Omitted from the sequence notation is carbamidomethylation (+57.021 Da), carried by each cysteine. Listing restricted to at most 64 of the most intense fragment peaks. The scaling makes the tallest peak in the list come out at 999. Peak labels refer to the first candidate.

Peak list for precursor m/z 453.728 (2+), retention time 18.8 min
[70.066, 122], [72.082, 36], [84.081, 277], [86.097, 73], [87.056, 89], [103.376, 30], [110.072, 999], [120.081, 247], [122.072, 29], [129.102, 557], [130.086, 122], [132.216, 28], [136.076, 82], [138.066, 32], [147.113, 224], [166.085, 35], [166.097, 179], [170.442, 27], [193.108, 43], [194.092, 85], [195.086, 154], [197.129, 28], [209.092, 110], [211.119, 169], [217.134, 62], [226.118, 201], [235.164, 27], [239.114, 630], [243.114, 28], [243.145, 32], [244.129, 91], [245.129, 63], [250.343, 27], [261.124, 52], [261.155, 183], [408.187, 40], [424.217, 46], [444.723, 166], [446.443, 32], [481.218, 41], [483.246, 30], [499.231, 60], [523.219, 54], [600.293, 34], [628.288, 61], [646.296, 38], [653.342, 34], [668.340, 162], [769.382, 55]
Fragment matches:
ion	m/z
y1 +K	147.113
y2 +N	261.155
y5 +P[Oxidation]FF	668.340
y6 +T	769.382
b2 +HT	239.114
b4 +P[Oxidation]F	499.231
b5 +F	646.296
y1-H2O	129.102
y1-NH3	130.086
y2-H2O	243.145
y2-NH3	244.129
b4-H2O	481.218
b5-H2O	628.288
a2	211.119
p-H2O 2+	444.723
int P[Oxidation]F	261.124
P immonium	70.066
K-NH3 immonium	84.081
N immonium	87.056
H immonium	110.072
F immonium	120.081
Best hit: HTP[Oxidation]FFNK (75%)
Measured neutral mass: 905.441 Da

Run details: Species in the dataset: Anaerostipes caccae and Pseudoramibacter alactolyticus. Recorded for this sample: material: cells; time: mid-exponential phase. Proteins were proteolysed with trypsin. The spectra come from Q Exactive, and fragmentation was by HCD.